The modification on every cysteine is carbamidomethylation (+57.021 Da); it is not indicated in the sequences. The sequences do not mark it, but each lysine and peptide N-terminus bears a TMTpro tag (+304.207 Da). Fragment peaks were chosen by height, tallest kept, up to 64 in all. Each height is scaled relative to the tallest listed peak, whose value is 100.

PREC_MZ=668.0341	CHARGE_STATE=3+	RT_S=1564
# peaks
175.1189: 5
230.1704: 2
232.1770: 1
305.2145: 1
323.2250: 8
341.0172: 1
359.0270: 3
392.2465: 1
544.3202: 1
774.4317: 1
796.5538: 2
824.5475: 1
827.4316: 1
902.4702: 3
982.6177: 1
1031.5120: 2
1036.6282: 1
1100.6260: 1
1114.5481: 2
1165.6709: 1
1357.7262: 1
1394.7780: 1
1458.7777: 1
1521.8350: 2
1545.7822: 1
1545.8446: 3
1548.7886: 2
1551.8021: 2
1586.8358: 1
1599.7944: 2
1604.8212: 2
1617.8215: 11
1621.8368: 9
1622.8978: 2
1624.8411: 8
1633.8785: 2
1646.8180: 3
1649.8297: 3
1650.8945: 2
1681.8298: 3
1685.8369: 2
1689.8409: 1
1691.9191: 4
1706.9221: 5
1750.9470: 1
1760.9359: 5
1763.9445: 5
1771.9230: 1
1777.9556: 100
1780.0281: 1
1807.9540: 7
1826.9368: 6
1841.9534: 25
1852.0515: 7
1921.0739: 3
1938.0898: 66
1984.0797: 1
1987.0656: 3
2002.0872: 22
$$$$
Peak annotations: 175.1189 y1 +R | 544.3202 y4 +QQI | 902.4702 y7 +EQT | 1031.5120 y8 +E | 392.2465 b1 +S | 824.5475 b2 +K | 1100.6260 b4 +M[+15.9949]E | 1357.7262 b6 +EQ | 1458.7777 b7 +T | 1586.8358 b8 +Q | 1114.5481 y9-CH4SO | 1036.6282 b4-CH4SO | 1165.6709 b5-CH4SO | 1394.7780 b7-CH4SO | 1650.8945 b9-CH4SO | 796.5538 a2 | 2002.0872 parent | 305.2145 cleaved tag
Possible identities: {"SKM[+15.9949]EEQTQQIR": "90%"}
Calculated mass: 2001.0810 Da | Mass error: -0.3 ppm | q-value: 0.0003 | Order not fixed by the main ion series: E5-Q6, Q9-I10

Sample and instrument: The sample is from Rattus norvegicus. Experimental condition: material: hippocampus; time: aged (70 weeks old at start); tmt mix: ethanol gavage and water gavage rats; fraction: 2. Enzyme used for proteolysis: trypsin. Tandem mass spectra were obtained on Q Exactive HF.